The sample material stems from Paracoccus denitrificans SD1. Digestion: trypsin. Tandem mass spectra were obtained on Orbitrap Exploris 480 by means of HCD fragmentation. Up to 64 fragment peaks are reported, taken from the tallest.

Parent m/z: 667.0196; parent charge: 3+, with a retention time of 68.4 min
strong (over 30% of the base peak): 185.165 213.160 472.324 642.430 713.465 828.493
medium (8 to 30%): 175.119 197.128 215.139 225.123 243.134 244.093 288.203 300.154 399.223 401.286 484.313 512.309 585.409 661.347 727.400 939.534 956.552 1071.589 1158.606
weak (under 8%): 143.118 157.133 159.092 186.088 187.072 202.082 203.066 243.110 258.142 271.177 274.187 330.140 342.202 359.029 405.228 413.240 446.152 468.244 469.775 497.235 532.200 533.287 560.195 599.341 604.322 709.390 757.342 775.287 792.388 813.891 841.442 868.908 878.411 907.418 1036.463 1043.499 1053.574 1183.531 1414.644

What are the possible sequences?
* VLEGLSGANSDQDAGIAIIR, probability 99%

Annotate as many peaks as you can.
y(1) at 175.119, a(2) at 185.165, int(AN) at 186.088, int(EG) at 187.072, int(NS) at 202.082, int(SD) at 203.066, b(2) at 213.160, int(LE-CO) at 215.139, int(LE-H2O) at 225.123, int(GAN) at 243.110, int(LE) at 243.134, int(DQ) at 244.093, y(2)-NH3 at 271.177, y(2) at 288.203, int(LEG) at 300.154, int(SGAN) at 330.140, b(3) at 342.202, b(4) at 399.223, y(3) at 401.286, int(LEGL) at 413.240, int(SDQD) at 446.152, y(9)-H2O^2 at 469.775, y(4) at 472.324, a(5) at 484.313, b(5) at 512.309, y(5) at 585.409, b(6) at 599.341, y(6) at 642.430, p-NH3^3 at 661.347, b(8)-H2O at 709.390, y(7) at 713.465, b(8) at 727.400, y(8) at 828.493, b(9) at 841.442, y(9)-NH3 at 939.534, y(9) at 956.552, b(11) at 1043.499, y(10)-H2O at 1053.574, y(10) at 1071.589, y(11) at 1158.606, b(15) at 1414.644

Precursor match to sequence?
Calculated m/z 667.0200 implies an error of -0.6 ppm.

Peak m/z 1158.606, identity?
m/z 1158.606 corresponds to y(11), i.e. the last 11 residues (SDQDAGIAIIR), charge 1+.